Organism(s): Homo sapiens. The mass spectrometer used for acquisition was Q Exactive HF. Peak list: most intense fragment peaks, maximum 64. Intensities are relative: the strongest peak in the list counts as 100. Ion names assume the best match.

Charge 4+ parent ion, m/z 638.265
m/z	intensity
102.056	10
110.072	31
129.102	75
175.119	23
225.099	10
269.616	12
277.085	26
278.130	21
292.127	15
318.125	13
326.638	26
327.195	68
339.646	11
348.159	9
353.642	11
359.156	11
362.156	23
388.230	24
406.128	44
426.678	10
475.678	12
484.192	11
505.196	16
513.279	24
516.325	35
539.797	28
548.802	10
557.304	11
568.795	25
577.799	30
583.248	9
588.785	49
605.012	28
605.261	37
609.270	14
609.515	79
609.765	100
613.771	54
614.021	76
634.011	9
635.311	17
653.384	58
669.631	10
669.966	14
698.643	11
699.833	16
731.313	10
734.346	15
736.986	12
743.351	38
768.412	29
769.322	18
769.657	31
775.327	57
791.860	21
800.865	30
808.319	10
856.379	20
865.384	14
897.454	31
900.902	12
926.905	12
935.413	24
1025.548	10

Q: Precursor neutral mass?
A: First m/z − 1.00728, then × 4: 2549.031 Da.

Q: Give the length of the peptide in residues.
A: 21 residues long.

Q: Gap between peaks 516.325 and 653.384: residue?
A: The step is 137.059; histidine (H) has residue mass 137.059 and matches it.

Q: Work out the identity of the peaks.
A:
* 175.119 = y1
* 388.230 = y3
* 516.325 = y4
* 653.384 = y5
* 327.195 = y5^2
* 768.412 = y6
* 897.454 = y7
* 1025.548 = y8
* 513.279 = y8^2
* 577.799 = y9^2
* 635.311 = y10^2
* 699.833 = y11^2
* 743.351 = y12^2
* 800.865 = y13^2
* 865.384 = y14^2
* 900.902 = y15^2
* 359.156 = b3
* 583.248 = b5
* 292.127 = b5^2
* 568.795 = y9-H2O^2
* 734.346 = y12-H2O^2
* 791.860 = y13-H2O^2
* 856.379 = y14-H2O^2
* 935.413 = y16-H3PO4^2
* 326.638 = b6-H3PO4^2
* 362.156 = b7-H3PO4^2
* 426.678 = b8-H3PO4^2
* 484.192 = b9-H3PO4^2
* 613.771 = p-H3PO4^4
* 634.011 = p-NH3^4
* 225.099 = internal SH
* 102.056 = E immonium
* 110.072 = H immonium
* 614.021 = p-H3PO4^4 M+1

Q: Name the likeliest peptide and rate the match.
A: KDDSHS[+79.9663]AEDSEDEKEDHKNVR
Posterior probability: 95%
Competing matches: KDDS[+79.9663]HSAEDSEDEKEDHKNVR, probability 5%
These differ only in where the modification sits.

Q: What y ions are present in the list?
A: y1, y3, y4, y5, y6, y7, y8, y9, y10, y11, y12, y13, y14 and y15.

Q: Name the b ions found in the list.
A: b3 and b5.

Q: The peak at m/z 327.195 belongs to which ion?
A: Ion y5^2 is the peak at m/z 327.195: the last 5 residues (HKNVR), charge 2+.